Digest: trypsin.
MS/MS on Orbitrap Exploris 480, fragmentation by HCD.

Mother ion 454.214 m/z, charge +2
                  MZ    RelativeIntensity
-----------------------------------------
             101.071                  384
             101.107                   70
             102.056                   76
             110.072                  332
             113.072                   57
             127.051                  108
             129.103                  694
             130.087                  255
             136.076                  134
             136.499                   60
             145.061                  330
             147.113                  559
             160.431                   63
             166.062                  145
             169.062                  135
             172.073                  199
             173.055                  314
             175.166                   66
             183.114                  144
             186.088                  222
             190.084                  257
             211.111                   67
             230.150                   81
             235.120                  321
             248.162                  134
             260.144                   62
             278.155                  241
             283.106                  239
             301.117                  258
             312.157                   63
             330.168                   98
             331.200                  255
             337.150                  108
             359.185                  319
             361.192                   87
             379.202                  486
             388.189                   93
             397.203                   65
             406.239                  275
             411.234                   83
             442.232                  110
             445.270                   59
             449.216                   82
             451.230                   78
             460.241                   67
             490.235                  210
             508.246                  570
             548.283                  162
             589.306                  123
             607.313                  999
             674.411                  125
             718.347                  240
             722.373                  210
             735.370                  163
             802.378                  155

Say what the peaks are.
147.11 y1+ +K
278.16 y2+ +M
379.20 y3+ +T
508.25 y4+ +E
607.31 y5+ +V
735.37 y6+ +Q
173.06 b2+ +DG
301.12 b3+ +Q
129.10 y1-H2O+
130.09 y1-NH3+
260.14 y2-H2O+
361.19 y3-H2O+
490.24 y4-H2O+
589.31 y5-H2O+
718.35 y6-NH3+
359.19 y6-H2O++
388.19 y7-NH3++
283.11 b3-H2O+
145.06 a2+
186.09 GQ internal
312.16 VET-H2O internal
330.17 VET internal
101.07 immonium Q
101.11 immonium K
102.06 immonium E

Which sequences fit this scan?
DGQVETMK 0.99